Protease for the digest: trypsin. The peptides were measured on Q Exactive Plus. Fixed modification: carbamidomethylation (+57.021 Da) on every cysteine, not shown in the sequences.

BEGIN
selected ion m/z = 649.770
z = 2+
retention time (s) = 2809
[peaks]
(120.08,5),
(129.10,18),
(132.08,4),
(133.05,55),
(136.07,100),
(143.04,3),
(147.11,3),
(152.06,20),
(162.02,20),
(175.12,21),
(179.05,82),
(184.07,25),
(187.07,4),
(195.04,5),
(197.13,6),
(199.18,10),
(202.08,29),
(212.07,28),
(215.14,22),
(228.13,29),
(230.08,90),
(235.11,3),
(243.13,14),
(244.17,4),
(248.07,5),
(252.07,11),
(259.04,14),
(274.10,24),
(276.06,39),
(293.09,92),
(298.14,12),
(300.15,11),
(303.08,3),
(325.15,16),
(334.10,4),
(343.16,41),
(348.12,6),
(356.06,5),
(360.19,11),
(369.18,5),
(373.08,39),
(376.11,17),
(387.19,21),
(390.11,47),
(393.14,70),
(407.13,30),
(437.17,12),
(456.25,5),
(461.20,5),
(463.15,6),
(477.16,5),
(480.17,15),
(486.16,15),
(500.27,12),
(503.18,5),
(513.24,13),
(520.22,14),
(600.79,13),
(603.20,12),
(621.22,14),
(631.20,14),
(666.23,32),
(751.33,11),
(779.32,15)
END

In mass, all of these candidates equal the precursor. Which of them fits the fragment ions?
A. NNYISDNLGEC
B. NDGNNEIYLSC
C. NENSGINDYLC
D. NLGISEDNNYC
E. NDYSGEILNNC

E, which is NDYSGEILNNC.

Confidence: firm
Marked peaks: 136.07 is imm(Y), 179.05 is y1+, 187.07 is int. GE, 202.08 is a2+, 212.07 is b2-H2O+, 215.14 is int. EI-CO, 228.13 is int. LN, 230.08 is b2+, 243.13 is int. EI, 274.10 is int. SGE, 276.06 is y2-NH3+, 293.09 is y2+, 300.15 is int. GEI, 376.11 is b3-NH3+, 387.19 is int. SGEI, 390.11 is y3-NH3+, 393.14 is b3+, 407.13 is y3+, 437.17 is int. YSGE, 463.15 is b4-NH3+, 480.17 is b4+, 503.18 is y4-NH3+, 520.22 is y4+, 666.23 is b6+, 751.33 is a7+, 779.32 is b7+